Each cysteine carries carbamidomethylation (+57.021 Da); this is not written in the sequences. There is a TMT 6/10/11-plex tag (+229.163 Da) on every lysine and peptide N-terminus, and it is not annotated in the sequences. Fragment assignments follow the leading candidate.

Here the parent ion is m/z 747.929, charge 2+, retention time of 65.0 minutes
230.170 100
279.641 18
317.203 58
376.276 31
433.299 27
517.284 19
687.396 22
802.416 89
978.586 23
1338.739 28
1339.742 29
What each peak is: 376.276 y1 +K, 433.299 y2 +G, 978.586 y7, 317.203 b1 +S, 517.284 b3 +AE, 687.396 b5 +LG, 802.416 b6 +D, 230.170 cleaved tag
Putative peptide: SAELGDIFGK (prob. 99%)
Modified residues: only the fixed ones
Chemical formula: C62[13C]8H113N13[15N]2O20
Theoretical neutral mass: 1493.8495 Da
Explained intensity: 83%
Cleavages seen: 6 of 9
Source protein: Protein S100 (icn, Q6XG62)
Protein's organism: Danio rerio
Precursor neutral mass: 1493.843 Da
Cleavage: one end was not made by the enzyme
Residues the ladder does not order: A2-E3, L4-G5, I7-F8

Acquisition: Sample: Danio rerio. Sample details: material: liver; time: 21 days exposure. Peptides were produced with trypsin as the protease. Mass spectrometer: Q Exactive.